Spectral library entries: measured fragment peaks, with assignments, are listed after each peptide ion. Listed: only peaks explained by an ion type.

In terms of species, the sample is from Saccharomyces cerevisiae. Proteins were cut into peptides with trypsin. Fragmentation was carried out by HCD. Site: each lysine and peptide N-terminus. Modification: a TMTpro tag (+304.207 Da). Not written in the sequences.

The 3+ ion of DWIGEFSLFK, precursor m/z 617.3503
{120.080, 77} = imm F
{159.076, 6} = int. GE-CO
{173.128, 11} = int. SL-CO
{187.071, 22} = int. GE
{201.123, 3} = int. SL
{207.112, 3} = int. FS-CO
{217.096, 13} = int. FS-H2O
{235.107, 6} = int. FS
{305.214, 9} = intact tag
{420.241, 33} = b1
{451.320, 81} = y1
{578.326, 9} = a2
{598.389, 100} = y2
{606.321, 57} = b2
{691.410, 9} = a3
{711.472, 16} = y3
{719.405, 52} = b3
{776.426, 48} = b4
{798.505, 12} = y4
{877.474, 11} = a5
{905.468, 62} = b5
{1052.535, 4} = b6
{1121.558, 22} = b7-H2O
{1139.569, 6} = b7
Chance of being right: 0.99

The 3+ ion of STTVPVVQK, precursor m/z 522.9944
{169.133, 40} = int. VP-CO
{197.128, 39} = int. VP
{281.680, 7} = y2-NH3++
{296.197, 10} = int. VPV
{305.214, 10} = intact tag
{437.788, 10} = y5++
{451.320, 72} = y1
{493.294, 10} = b2
{561.368, 7} = y2-H2O
{562.352, 25} = y2-NH3
{566.347, 6} = a3
{576.331, 37} = b3-H2O
{579.379, 57} = y2
{594.342, 70} = b3
{665.415, 19} = a4
{675.399, 22} = b4-H2O
{678.446, 50} = y3
{693.410, 100} = b4
{777.514, 8} = y4
{874.567, 12} = y5
{889.530, 20} = b6
Chance of being right: 0.99

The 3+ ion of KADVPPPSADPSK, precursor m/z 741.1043
{305.214, 14} = intact tag
{451.319, 30} = y1
{462.294, 73} = b3++
{468.208, 20} = int. PPSAD
{511.828, 45} = b4++
{538.355, 11} = y2
{551.806, 27} = y8++
{560.355, 34} = b5++
{565.261, 20} = int. PPPSAD
{600.333, 19} = y9++
{635.404, 100} = y3
{732.420, 17} = y4-H2O
{923.580, 60} = b3
{994.654, 13} = a4
{1005.553, 25} = y7
{1022.649, 34} = b4
{1102.604, 26} = y8
{1199.657, 17} = y9
{1200.661, 20} = y9 isotope
Chance of being right: 0.99